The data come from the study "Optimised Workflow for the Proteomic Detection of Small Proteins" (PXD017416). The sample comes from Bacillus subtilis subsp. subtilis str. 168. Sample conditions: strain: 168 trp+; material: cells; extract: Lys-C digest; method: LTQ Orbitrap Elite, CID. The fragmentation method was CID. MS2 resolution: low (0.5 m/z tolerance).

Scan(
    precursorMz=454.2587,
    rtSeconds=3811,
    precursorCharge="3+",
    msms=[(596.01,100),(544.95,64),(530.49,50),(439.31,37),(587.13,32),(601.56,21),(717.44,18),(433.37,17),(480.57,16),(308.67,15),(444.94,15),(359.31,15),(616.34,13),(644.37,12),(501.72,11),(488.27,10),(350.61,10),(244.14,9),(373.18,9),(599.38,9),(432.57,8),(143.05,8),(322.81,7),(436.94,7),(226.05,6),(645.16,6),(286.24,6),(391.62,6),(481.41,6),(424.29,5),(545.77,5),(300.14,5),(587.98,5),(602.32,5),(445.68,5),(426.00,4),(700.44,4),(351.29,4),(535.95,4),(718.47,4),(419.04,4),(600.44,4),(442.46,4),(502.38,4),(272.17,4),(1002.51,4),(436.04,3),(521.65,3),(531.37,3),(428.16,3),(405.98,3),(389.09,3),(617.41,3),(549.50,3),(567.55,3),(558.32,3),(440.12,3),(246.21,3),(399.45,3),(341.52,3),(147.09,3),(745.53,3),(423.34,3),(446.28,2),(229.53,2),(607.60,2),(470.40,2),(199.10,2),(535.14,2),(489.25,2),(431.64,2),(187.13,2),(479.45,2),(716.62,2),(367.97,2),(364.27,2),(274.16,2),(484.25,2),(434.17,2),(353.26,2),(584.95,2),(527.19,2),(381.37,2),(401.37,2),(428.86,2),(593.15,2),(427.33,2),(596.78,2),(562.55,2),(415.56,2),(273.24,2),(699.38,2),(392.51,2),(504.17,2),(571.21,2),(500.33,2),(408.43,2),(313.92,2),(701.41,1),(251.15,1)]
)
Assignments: 147.09 -> y1 +K, 246.21 -> y2 +V, 359.31 -> y3 +I, 488.27 -> y4 +E, 616.34 -> y5 +Q, 308.67 -> y5++, 717.44 -> y6 +T, 530.49 -> y9++ +RSV, 596.01 -> y10++ +M, 644.37 -> b5, 322.81 -> b5++, 745.53 -> b6 +T, 373.18 -> b6++, 1002.51 -> b8 +QE, 501.72 -> b8++, 558.32 -> b9++ +I, 489.25 -> y4 iso1, 617.41 -> y5 iso1, 718.47 -> y6 iso1
Best match: (+57.02)-IMRSVTQEIVK
Confidence in the match: 0.70